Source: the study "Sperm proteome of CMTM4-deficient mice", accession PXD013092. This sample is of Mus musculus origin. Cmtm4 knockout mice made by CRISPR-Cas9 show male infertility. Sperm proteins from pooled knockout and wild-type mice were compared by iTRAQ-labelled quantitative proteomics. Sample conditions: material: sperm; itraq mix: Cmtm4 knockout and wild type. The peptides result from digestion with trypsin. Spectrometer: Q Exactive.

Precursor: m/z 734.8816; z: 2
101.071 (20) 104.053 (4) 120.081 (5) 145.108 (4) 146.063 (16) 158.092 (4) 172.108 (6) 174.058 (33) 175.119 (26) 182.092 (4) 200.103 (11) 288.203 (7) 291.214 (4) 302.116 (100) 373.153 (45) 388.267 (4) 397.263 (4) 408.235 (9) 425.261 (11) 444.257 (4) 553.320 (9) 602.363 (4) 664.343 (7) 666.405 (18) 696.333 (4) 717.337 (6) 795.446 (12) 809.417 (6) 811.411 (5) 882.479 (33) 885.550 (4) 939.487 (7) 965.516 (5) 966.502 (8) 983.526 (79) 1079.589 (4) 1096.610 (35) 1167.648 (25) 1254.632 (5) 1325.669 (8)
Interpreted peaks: 175.12 y1, 288.20 y2, 425.26 y3, 553.32 y4, 666.41 y5, 795.45 y6, 882.48 y7, 983.53 y8, 1096.61 y9, 1167.65 y10, 174.06 b1, 302.12 b2, 373.15 b3, 158.09 y1-NH3, 408.24 y3-NH3, 965.52 y8-H2O, 966.50 y8-NH3, 1079.59 y9-NH3, 146.06 a1, 172.11 QA-CO internal, 200.10 QA internal, 101.07 immonium Q, 104.05 immonium M
Call: (ac)-MQAITSELQHLR (secure, 99%)
PTMs: acetylation on the N-terminus; Molecular formula: C62H105N19O20S; Calculated mass: 1467.7504 Da; Mass error: -1.2 ppm; Matched intensity: 86%; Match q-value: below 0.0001; Protein: Coiled-coil domain containing 136 (Ccdc136, F6VCV9); Taxon: Mus musculus; Neutral mass: 1467.749 Da; Residues the ladder does not order: none